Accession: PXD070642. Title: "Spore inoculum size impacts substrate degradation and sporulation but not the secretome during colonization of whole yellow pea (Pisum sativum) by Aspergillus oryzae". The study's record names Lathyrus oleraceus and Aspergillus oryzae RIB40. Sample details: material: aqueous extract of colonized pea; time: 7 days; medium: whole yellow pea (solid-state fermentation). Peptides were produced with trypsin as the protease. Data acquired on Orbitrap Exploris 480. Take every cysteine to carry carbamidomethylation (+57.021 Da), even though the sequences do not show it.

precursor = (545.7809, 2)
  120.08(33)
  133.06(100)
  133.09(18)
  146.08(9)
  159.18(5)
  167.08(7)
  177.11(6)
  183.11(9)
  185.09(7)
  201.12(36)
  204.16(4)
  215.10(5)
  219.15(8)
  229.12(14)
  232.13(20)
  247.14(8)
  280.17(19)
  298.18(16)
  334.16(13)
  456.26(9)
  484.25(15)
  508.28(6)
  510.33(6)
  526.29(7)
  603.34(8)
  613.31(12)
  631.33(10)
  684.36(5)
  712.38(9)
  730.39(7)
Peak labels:
120.08,imm F
133.06,y1
167.08,int. PS-H2O
185.09,int. PS
201.12,a2
215.10,y2-NH3
219.15,int. FV-CO
229.12,b2
232.13,y2
247.14,int. FV
298.18,a3
334.16,int. WF
484.25,int. PSIW
508.28,b5-H2O
526.29,b5
631.33,int. PSIWF
730.39,int. PSIWFV
Best hit: EVPSIWFVN
Probability correct: 99%
Other possibilities: nothing close
Calculated monoisotopic mass: 1089.5495 Da
Mass error: -2.1 ppm
Matched intensity: 73%
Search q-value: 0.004
Protein: DNA, SC005 (AO090005000386, Q2USK9)
Location: 52-60
Protein's organism: Aspergillus oryzae
Precursor neutral mass: 1089.547 Da
Specificity: one end was not made by the enzyme
Stretches of unproven order: E1-V2, P3-I5, W6-F7